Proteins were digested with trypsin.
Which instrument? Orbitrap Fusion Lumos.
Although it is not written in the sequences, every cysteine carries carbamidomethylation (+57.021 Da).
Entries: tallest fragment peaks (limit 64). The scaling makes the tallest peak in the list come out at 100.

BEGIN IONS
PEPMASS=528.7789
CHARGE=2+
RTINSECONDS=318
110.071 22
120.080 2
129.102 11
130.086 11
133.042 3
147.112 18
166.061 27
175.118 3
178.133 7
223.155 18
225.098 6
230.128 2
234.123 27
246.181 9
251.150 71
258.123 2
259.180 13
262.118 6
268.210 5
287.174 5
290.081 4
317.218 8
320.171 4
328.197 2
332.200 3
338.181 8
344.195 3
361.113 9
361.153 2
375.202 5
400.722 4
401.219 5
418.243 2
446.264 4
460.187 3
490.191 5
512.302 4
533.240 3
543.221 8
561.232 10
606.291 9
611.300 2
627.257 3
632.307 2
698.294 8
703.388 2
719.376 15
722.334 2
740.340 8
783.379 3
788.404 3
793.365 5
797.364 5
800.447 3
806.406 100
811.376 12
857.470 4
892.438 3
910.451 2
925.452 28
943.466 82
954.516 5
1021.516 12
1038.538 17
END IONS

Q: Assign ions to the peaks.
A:
m/z 806.406: y7
m/z 943.466: y8
m/z 251.150: b2
m/z 925.452: y8-H2O
m/z 110.071: imm. H
m/z 147.112: y1
m/z 223.155: a2
m/z 719.376: y6
m/z 811.376: b7
m/z 129.102: y1-H2O
m/z 130.086: y1-NH3
m/z 246.181: y2
m/z 606.291: y5
m/z 317.218: y3
m/z 338.181: b3
m/z 740.340: b6
m/z 225.098: internal HS
m/z 793.365: b7-H2O
m/z 446.264: y4
m/z 290.081: internal CE
m/z 320.171: b3-H2O
m/z 788.404: y7-H2O
m/z 783.379: a7
m/z 892.438: b8-H2O
m/z 133.042: imm. C(cam)
m/z 460.187: internal CEAV
m/z 611.300: b5
m/z 910.451: b8
m/z 722.334: b6-H2O
m/z 361.153: internal SLC

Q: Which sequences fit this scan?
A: LHSLCEAVK - 0.99

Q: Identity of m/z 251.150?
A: That peak, m/z 251.150, is b2: the first 2 residues (LH), charge 1+.

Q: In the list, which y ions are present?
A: y1, y2, y3, y4, y5, y6, y7 and y8.

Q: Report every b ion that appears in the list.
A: b2, b3, b5, b6, b7 and b8.